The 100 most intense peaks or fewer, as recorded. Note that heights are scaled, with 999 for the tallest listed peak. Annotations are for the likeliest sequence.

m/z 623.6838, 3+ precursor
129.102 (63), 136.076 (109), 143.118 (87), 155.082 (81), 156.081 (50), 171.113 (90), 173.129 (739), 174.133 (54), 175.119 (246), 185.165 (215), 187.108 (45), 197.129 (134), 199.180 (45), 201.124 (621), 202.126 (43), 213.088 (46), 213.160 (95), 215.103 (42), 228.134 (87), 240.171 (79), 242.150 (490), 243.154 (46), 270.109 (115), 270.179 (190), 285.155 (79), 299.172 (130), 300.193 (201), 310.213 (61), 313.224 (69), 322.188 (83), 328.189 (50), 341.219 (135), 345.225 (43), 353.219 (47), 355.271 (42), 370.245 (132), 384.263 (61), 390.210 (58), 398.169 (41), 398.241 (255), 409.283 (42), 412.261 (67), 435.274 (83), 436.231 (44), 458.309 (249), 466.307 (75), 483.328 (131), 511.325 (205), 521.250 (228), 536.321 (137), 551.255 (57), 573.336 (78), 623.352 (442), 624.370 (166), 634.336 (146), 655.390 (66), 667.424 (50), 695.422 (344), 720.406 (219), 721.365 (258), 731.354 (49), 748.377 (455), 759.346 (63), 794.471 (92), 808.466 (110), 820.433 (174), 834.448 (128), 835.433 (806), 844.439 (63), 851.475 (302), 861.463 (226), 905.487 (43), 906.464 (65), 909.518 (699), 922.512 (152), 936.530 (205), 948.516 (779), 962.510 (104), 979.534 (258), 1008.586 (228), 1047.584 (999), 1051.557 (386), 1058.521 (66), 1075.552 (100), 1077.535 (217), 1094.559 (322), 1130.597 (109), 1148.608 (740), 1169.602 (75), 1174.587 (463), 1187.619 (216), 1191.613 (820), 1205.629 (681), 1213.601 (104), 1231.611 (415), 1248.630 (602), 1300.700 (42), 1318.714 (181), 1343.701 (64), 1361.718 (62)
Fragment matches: y1 +R = 175.119; y3 +QS = 390.210; y4 +M = 521.250; y5 +L = 634.336; y6 +N = 748.377; y7 +L = 861.463; y9 +DV = 1075.552; b7 = 695.422; b9 +VD = 909.518; b10 +V = 1008.586; y6-NH3 = 731.354; y7-NH3 = 844.439; a7 = 667.424
Candidate: VRPGTLAVDVLNLMQSR
Match confidence: 0.99
Molecular formula: C80H141N25O24S
Theoretical neutral mass: 1868.0302 Da
Precursor mass error: -0.3 ppm
Intensity explained: 14%
Backbone bonds with an ion: 9 of 16
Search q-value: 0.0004

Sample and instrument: This sample is of Enterobacter cloacae origin. Digestion enzyme: trypsin. The data come from Q Exactive Plus. Fragment m/z values are singly charged equivalents where a charge could be assigned, and as recorded otherwise.